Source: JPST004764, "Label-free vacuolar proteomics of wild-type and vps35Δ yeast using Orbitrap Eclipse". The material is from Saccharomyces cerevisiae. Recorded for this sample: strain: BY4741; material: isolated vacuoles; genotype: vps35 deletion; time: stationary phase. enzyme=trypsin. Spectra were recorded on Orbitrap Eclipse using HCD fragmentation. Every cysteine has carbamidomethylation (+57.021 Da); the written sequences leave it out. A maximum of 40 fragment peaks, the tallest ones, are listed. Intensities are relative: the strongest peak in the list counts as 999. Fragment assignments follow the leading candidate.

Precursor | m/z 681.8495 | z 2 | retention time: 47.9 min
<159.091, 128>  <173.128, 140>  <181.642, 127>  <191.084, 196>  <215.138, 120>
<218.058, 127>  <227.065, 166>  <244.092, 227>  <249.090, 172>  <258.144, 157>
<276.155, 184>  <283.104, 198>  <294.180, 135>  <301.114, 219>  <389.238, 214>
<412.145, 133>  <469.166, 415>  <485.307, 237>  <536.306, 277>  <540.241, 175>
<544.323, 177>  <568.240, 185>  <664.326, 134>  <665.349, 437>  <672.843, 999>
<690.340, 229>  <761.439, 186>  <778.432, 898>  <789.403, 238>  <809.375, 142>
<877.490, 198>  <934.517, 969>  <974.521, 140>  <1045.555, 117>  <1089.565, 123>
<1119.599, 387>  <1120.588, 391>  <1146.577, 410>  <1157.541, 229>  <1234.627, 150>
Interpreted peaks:
276.155: y2+ +EK
389.238: y3+ +L
536.306: y4+ +F
665.349: y5+ +E
778.432: y6+ +I
934.517: y8+ +GV
1119.599: y10+ +GQ
1234.627: y11+ +D
244.092: b2+ +QD
301.114: b3+ +G
258.144: y2-H2O+
1045.555: y9-NH3+
227.065: b2-NH3+
283.104: b3-H2O+
412.145: b4-NH3+
469.166: b5-NH3+
568.240: b6-NH3+
809.375: b8-H2O+
672.843: precursor-H2O++
Putative peptide: QDGQGVIEFLEK
Confidence: 99%
Close rivals: nothing close
Mods: none | Monoisotopic mass: 1361.6827 Da | Precursor mass error: +1.3 ppm | Bond coverage: 9 of 11 | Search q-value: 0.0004 | Precursor neutral mass: 1361.684 Da